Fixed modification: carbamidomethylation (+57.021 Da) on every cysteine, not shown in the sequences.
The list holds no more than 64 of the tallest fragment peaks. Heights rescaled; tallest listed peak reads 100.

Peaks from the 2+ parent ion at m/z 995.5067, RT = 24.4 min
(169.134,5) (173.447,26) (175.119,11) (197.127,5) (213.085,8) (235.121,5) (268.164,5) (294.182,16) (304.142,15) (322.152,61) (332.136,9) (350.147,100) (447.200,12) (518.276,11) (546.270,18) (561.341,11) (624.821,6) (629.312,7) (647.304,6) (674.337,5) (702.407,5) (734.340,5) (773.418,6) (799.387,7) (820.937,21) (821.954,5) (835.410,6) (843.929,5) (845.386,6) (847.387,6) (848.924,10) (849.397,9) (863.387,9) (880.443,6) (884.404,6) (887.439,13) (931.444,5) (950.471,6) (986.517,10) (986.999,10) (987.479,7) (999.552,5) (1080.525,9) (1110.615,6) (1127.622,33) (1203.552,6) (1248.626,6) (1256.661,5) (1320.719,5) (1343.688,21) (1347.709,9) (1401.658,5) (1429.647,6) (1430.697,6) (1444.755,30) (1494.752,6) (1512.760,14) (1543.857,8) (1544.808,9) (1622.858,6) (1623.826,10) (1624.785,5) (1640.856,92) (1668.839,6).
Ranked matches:
1. [Delta:H(2)C(2)]-EGHPVTSEPSRPEPAVFK	probable, 85%
Theoretical neutral mass: 1988.9956 Da
Matched intensity: 71%
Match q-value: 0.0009
From protein: Thiosulfate sulfurtransferase (Tst, P52196)
Residues: 137-154
Organism: Mus musculus
Precursor neutral mass: 1988.999 Da
What each peak is:
mz,ion
294.182,y2
561.341,y5
1127.622,y10
1256.661,y11
1343.688,y12
1444.755,y13
1640.856,y15
820.937,y15^2
213.085,b2
350.147,b3
447.200,b4
546.270,b5
647.304,b6
734.340,b7
863.387,b8
1203.552,b11
1429.647,b13
799.387,b15^2
848.924,b16^2
1110.615,y10-NH3
1622.858,y15-H2O
1623.826,y15-NH3
880.443,y16-H2O^2
332.136,b3-H2O
629.312,b6-H2O
845.386,b8-H2O
322.152,a3
518.276,a5
986.517,parent-H2O^2
986.999,parent-NH3^2
169.134,int PV-CO
197.127,int PV
235.121,int HP
268.164,int PAV

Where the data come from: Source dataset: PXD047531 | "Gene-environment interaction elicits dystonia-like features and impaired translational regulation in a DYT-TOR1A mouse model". The sample material stems from Mus musculus. The study tests whether a peripheral nerve crush injury triggers dystonia-like movement in mice carrying the DYT-TOR1A knock-in mutation, compared with wild-type mice. Cortex, striatum and cerebellum from injured and naive animals were profiled by proteomics as part of a multi-omic analysis. Sample details: material: cerebral cortex; treatment: naive (no nerve injury); fraction: 5. The proteins underwent trypsin digestion. The instrument in this experiment was Orbitrap Fusion; ions were fragmented by HCD.